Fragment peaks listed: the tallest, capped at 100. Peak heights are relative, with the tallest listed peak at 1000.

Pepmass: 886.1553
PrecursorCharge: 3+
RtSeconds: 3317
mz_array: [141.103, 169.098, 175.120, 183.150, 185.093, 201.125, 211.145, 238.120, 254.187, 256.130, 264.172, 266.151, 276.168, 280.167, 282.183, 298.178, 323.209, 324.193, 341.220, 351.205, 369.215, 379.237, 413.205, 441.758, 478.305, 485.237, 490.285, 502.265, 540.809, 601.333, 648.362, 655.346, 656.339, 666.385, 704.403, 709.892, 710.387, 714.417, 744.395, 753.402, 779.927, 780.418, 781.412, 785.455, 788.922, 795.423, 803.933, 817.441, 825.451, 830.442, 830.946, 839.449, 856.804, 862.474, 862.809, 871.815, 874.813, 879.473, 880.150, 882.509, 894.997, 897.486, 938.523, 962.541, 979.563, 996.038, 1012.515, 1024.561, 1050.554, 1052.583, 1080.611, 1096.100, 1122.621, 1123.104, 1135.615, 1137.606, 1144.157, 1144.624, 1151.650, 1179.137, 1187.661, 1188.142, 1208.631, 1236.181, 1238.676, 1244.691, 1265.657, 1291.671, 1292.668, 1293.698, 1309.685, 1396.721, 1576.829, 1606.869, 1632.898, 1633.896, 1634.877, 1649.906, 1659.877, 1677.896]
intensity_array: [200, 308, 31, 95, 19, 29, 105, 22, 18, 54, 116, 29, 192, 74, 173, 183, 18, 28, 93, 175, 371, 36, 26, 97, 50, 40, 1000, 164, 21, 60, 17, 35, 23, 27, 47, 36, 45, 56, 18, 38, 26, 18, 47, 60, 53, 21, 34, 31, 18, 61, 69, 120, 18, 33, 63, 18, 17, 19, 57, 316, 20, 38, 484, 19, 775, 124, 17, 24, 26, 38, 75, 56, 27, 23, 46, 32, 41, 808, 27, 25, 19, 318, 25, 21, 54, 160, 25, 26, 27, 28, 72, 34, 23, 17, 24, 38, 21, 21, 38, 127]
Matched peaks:
ion	m/z
y1 +R	175.120
y2 +T	276.168
y4 +PE	502.265
y5 +V	601.333
y6 +L	714.417
y7 +A	785.455
y8 +P	882.509
y8^2+	441.758
y9 +P	979.563
y9^2+	490.285
y10 +T	1080.611
y10^2+	540.809
y11 +A	1151.650
y12 +S	1238.676
y16	1632.898
y18^2+ +SR	938.523
y19^2+ +N(deam)	996.038
y20^2+ +L	1052.583
y21^2+ +S	1096.100
y22^2+ +P	1144.624
y23^2+ +S	1188.142
y24^2+ +L	1244.691
y25^3+ +P	862.474
b2 +AP	169.098
b3 +L	282.183
b4 +S	369.215
b7 +PSL	666.385
b8 +N(deam)	781.412
b12	1208.631
b14^2+ +PI	709.892
b15^2+ +S	753.402
b16 +A	1576.829
b16^2+	788.922
b17 +T	1677.896
b17^2+	839.449
y4-NH3	485.237
y9-NH3	962.541
y22-H2O^2+	1135.615
y23-H2O^2+	1179.137
b3-H2O	264.172
b4-H2O	351.205
b15-H2O^2+	744.395
b16-H2O^2+	779.927
b16-NH3^2+	780.418
b17-H2O	1659.877
b17-H2O^2+	830.442
a2	141.103
a3	254.187
a4	341.220
prec-H2O^3+	880.150
PL-CO internal	183.150
SP internal	185.093
LS internal	201.125
PL internal	211.145
PPA internal	266.151
PLS-H2O internal	280.167
PLS internal	298.178
PPAL internal	379.237
PSLN(deam) internal	413.205
PPALV internal	478.305
PSLN(deam)SR internal	656.339
b14^2+ isotope	710.387
b17-H2O^2+ isotope	830.946
y25^3+ isotope	862.809
y16 isotope	1633.896
Likeliest peptide: APLSPSLN(deam)SRPSPISATPPALVPETR (99%)
Explained intensity: 90% | Neutral mass: 2655.444 Da | Order taken from the database: S9-R10, P11-S12, P13-I14, P23-E24

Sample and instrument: Derived from Homo sapiens. Peptides were produced with trypsin as the protease. Peptides were fragmented with HCD.